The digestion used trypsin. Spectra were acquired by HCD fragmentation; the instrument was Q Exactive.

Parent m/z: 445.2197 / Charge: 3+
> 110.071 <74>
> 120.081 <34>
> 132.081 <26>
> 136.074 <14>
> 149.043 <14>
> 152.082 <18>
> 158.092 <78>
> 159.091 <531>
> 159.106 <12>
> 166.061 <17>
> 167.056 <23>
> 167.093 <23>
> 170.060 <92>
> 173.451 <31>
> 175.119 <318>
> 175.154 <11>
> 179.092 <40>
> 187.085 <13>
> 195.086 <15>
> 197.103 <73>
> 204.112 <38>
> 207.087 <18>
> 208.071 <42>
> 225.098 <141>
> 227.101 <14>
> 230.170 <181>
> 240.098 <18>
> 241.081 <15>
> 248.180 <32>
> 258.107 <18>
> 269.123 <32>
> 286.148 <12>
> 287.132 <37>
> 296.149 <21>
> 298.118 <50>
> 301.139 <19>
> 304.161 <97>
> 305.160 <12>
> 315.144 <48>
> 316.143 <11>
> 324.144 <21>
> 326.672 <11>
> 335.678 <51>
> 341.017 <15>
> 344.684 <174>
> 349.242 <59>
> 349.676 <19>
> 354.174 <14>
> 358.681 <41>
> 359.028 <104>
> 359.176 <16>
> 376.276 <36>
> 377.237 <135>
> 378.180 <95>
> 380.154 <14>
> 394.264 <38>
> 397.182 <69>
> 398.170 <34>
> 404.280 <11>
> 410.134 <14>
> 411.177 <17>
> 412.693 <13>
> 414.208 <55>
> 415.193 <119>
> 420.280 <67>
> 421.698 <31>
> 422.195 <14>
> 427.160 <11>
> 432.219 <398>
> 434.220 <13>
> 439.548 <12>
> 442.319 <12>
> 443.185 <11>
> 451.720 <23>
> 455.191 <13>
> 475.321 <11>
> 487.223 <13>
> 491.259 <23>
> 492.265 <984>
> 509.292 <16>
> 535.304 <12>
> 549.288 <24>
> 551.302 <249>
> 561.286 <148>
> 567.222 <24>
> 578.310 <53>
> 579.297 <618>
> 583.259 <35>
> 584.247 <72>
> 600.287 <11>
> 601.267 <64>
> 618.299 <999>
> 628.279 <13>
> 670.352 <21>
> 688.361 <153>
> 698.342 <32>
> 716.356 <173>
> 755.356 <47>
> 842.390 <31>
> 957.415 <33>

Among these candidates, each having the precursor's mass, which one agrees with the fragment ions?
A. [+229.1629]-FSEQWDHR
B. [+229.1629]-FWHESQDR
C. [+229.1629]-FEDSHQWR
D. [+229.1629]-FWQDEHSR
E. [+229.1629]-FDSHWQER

E
Matches (b and y ions) = 3 for A, 3 for B, 3 for C, 3 for D and 15 for E.

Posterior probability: 0.99
Assigned peaks:
y_4	618.299
b_2	492.265
b_3	579.297
imm W	159.091
y_3	432.219
y_1	175.119
a_3	551.302
whole tag	230.170
b_4	716.356
a_4	688.361
b_3-H2O	561.286
SH internal	225.098
b_1	377.237
y_3-NH3	415.193
y_2	304.161
y_5++	378.180
y_1-NH3	158.092
imm H	110.071
SH-CO internal	197.103
y_4-NH3	601.267
a_1	349.242
y_3-H2O	414.208
WQ internal	315.144
y_5	755.356
b_4++	358.681
y_2-NH3	287.132
imm F	120.081
y_7	957.415
b_4-H2O	698.342
y_6	842.390
y_6++	421.698
b_5++	451.720
HW-CO internal	296.149
HW internal	324.144
b_4-H2O++	349.676
y_4-NH3++	301.139
SH-H2O internal	207.087
QE-H2O internal	240.098
QE internal	258.107
SHW internal	411.177
y_6-H2O++	412.693
precursor-NH3+++	439.548
y_2-H2O	286.148
y_4-H2O	600.287